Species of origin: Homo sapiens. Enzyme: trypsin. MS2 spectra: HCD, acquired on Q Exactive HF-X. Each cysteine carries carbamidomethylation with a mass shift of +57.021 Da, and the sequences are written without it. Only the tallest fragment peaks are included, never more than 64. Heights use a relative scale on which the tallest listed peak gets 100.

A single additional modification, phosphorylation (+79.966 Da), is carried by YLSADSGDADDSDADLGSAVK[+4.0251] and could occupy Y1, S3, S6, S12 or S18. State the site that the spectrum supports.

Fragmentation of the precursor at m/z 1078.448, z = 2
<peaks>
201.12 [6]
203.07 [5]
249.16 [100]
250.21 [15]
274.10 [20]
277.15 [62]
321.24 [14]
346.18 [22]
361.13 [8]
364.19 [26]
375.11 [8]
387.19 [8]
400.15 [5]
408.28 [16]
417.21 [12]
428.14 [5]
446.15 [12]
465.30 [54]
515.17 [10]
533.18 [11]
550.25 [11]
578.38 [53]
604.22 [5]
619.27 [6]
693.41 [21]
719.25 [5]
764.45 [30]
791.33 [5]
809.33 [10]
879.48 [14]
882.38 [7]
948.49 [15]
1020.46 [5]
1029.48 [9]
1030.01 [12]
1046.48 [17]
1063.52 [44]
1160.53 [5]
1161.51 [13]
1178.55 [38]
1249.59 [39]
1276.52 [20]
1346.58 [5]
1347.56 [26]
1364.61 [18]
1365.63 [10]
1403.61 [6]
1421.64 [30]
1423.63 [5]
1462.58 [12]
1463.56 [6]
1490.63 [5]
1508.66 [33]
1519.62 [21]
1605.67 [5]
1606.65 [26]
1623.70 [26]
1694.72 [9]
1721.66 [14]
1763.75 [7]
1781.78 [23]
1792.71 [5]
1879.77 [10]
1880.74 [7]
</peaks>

y12 at 1276.52, y13 at 1347.56 and y15 at 1519.62 can be explained by S12 but not by S6. The fragment evidence, y5 at 465.30, y6 at 578.38 and y8 at 764.45, agrees with S12 but not with S18. Ion(s) b3 at 364.19, y13 at 1347.56 and y16 at 1606.65: match for S12, no match for S3. The position is S12, as in YLSADSGDADDS[+79.9663]DADLGSAVK[+4.0251].

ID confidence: very high, 99%
Peak identities: 249.16 is a2, 277.15 is b2, 465.30 is y5, 578.38 is y6, 1063.52 is y11-H3PO4, 1249.59 is y13-H3PO4, 1178.55 is y12-H3PO4, 1508.66 is y16-H3PO4, 764.45 is y8, 1421.64 is y15-H3PO4, 364.19 is b3, 1606.65 is y16, 1347.56 is y13, 1623.70 is y17-H3PO4, 1781.78 is y19-H3PO4, 346.18 is b3-H2O, 693.41 is y7, 1519.62 is y15, 1276.52 is y12, 274.10 is int SAD, 1364.61 is y14-H3PO4, 1046.48 is y10, 408.28 is y4, 948.49 is y10-H3PO4, 250.21 is y2, 1721.66 is y17, 321.24 is y3, 879.48 is y9, 1161.51 is y11, 417.21 is b4-H2O, 1462.58 is y14, 550.25 is b5, 809.33 is b8, 1694.72 is y18-H3PO4, 387.19 is int LSAD, 361.13 is int SADS, 375.11 is int DSGD, 619.27 is b6-H2O, 201.12 is int LS, 1792.71 is y18, 791.33 is b8-H2O, 203.07 is int DS